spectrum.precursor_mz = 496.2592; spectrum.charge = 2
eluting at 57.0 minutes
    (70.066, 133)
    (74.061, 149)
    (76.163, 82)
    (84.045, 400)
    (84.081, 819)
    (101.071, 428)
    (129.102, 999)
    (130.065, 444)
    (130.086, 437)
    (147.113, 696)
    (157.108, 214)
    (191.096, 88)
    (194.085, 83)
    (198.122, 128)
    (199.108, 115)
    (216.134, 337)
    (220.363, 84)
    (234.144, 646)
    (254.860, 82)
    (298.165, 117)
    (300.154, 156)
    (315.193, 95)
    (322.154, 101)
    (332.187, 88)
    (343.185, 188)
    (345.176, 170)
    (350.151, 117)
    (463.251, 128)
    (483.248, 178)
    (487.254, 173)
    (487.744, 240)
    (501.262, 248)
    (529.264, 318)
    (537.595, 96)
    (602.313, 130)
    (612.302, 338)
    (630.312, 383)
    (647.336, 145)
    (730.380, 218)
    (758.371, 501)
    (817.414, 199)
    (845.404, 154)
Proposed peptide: RWWTQSK
Posterior probability: 99%
Not ruled out: nothing close
Elemental formula: C46H66N14O11; Calculated monoisotopic mass: 990.5035 Da; Error: +0.3 ppm; Intensity explained: 74%; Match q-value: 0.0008; Precursor neutral mass: 990.504 Da
Ion assignments: 129.102 y1-H2O | 84.081 imm K-NH3 | 147.113 y1 | 234.144 y2 | 758.371 b5 | 130.086 y1-NH3 | 101.071 imm Q | 84.045 imm Q-NH3 | 630.312 b4 | 612.302 b4-H2O | 216.134 y2-H2O | 529.264 b3 | 487.744 prec-NH3++ | 730.380 a5 | 817.414 a6 | 343.185 b2 | 487.254 prec-H2O++ | 345.176 y3-NH3 | 845.404 b6 | 74.061 imm T | 463.251 y4 | 315.193 a2

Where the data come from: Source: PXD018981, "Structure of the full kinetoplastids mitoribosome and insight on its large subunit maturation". The study's record names Leishmania tarentolae and Trypanosoma cruzi cruzi. Proteolysis was carried out with trypsin. The measurements were made on Q Exactive.